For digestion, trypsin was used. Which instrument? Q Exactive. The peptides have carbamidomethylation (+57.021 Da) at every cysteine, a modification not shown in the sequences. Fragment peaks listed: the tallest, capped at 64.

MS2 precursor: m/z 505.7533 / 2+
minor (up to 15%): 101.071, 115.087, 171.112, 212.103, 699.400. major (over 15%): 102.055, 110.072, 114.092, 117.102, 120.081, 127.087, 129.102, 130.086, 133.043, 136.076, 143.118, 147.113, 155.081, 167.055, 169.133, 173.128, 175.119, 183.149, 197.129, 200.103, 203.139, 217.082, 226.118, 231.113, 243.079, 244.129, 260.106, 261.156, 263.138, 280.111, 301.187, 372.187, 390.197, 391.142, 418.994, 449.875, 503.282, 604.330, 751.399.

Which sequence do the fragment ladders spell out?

The precursor at m/z 505.7533, charge 2+, has a neutral mass of 1009.492 Da.

y ladder (C-terminus first), start = water + proton (19.018):
y1 147.113: +128.095 = K
y2 261.156: +114.043 = N
y3 390.197: +129.041 = E
y4 503.282: +113.085 = L/I
y5 604.330: +101.048 = T
y6 751.399: +147.069 = F
Difference between MH+ and the last y ion: 259.10 = a mass that would fit C(+57.02) + V, or M + Q

So far the sequence reads <259.10>FTLENK, with masses in place of the unread parts. Each L may be isoleucine.

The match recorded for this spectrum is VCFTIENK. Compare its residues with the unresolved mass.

- VC[+57.0215]: calculated 259.099, observed 259.10
Peptide mass: 1009.490 Da (calculated).

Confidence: 0.99
Fragment assignments:
129.102 y1-H2O+
120.081 immonium F
261.156 y2+
147.113 y1+
130.086 y1-NH3+
372.187 y3-H2O+
102.055 immonium E
133.043 immonium C(cam)
260.106 b2+
604.330 y5+
244.129 y2-NH3+
390.197 y3+
503.282 y4+
751.399 y6+